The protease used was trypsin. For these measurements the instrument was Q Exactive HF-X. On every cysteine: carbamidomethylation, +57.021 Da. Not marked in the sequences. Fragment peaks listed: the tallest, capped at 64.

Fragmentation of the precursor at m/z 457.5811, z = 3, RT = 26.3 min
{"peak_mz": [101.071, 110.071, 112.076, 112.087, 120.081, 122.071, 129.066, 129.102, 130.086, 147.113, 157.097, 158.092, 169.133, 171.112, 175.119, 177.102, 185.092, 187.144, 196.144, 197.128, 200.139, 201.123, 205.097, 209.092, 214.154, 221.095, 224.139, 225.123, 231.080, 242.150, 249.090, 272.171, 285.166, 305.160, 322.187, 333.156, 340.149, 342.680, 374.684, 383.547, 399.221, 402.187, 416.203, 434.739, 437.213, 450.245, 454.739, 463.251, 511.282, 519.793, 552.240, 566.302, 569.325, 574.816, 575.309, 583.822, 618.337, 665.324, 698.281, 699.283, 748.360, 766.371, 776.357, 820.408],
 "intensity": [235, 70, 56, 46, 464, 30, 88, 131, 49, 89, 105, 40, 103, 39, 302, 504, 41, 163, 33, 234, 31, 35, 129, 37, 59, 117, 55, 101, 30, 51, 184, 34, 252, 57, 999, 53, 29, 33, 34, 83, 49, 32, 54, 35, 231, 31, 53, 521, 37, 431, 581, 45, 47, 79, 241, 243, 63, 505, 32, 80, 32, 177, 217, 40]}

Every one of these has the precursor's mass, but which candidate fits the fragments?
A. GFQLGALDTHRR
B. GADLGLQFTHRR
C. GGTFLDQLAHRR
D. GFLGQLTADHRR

Answer: A

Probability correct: 99%
Assignments: y_1 at 175.119 | y_4 at 569.325 | y_4 2+ at 285.166 | y_5 2+ at 342.680 | y_6 2+ at 399.221 | y_7 2+ at 434.739 | y_8 2+ at 463.251 | y_9 2+ at 519.793 | y_10 2+ at 583.822 | b_2 at 205.097 | b_3 at 333.156 | y_1-NH3 at 158.092 | y_8-NH3 2+ at 454.739 | y_9-NH3 2+ at 511.282 | y_10-H2O 2+ at 574.816 | y_10-NH3 2+ at 575.309 | a_2 at 177.102 | a_3 at 305.160 | int(GA) at 129.066 | int(LG) at 171.112 | int(QL-CO) at 214.154 | int(QL) at 242.150 | Q immonium at 101.071 | H immonium at 110.071 | R-NH3 immonium at 112.087 | F immonium at 120.081